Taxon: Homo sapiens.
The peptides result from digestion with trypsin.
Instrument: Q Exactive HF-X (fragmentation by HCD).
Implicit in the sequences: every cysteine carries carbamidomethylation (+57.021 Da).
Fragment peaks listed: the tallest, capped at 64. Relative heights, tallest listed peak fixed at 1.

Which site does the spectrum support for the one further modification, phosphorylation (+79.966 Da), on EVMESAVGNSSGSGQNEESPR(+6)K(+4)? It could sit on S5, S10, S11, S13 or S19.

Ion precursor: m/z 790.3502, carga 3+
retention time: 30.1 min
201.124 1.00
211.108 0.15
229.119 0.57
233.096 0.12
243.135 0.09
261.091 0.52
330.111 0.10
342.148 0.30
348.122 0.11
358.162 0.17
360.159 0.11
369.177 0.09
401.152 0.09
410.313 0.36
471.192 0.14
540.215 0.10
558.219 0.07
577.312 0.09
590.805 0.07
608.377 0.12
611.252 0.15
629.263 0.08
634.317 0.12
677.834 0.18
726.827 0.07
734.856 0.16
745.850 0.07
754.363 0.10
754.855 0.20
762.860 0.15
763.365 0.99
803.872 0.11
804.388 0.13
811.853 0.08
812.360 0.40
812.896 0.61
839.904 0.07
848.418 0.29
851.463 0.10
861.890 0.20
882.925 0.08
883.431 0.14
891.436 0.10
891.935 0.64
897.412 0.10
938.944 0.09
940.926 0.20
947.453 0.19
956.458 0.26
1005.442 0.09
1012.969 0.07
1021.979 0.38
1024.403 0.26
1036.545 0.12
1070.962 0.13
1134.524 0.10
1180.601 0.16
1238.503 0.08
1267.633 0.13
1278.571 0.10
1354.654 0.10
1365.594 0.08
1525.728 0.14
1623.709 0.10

Site: S19. Peptide: EVMESAVGNSSGSGQNEES(ph)PR(+6)K(+4). S19 accounts for y4 at 577.312 and y9 at 1134.524, which S13 cannot do. There is a fit between y4 at 577.312, y9 at 1134.524 and y11 at 1278.571 and S19, and none between y4 at 577.312, y9 at 1134.524 and y11 at 1278.571 and S11. When tested against y4 at 577.312, y9 at 1134.524 and y11 at 1278.571, the placement at S19 holds and the placement at S10 does not.

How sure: 99%
Identified fragments: 201.124 a2 | 763.365 y15-98^2 | 891.935 y18-98^2 | 812.896 y16-98^2 | 229.119 b2 | 261.091 internal-ME | 812.360 y15^2 | 1021.979 y20-98^2 | 410.313 y3 | 342.148 b3-18 | 848.418 y17-98^2 | 956.458 y19-98^2 | 940.926 y18^2 | 861.890 y16^2 | 677.834 y13-98^2 | 734.856 y14-98^2 | 1180.601 y11-98 | 211.108 b2-18 | 1525.728 y15-98 | 471.192 b4-18 | 1267.633 y12-98 | 1070.962 y20^2 | 634.317 y12-98^2 | 608.377 y5-98 | 1036.545 y9-98 | 233.096 internal-ME-28 | 360.159 b3 | 348.122 internal-MES | 1354.654 y13-98 | 330.111 internal-MES-18 | 851.463 y7-98 | 1134.524 y9 | 897.412 y17^2 | 1623.709 y15 | 1278.571 y11 | 1005.442 y19^2 | 577.312 y4 | 1365.594 y12 | 629.263 b6-18 | 590.805 y11-98^2 | 726.827 y13^2 | 558.219 b5-18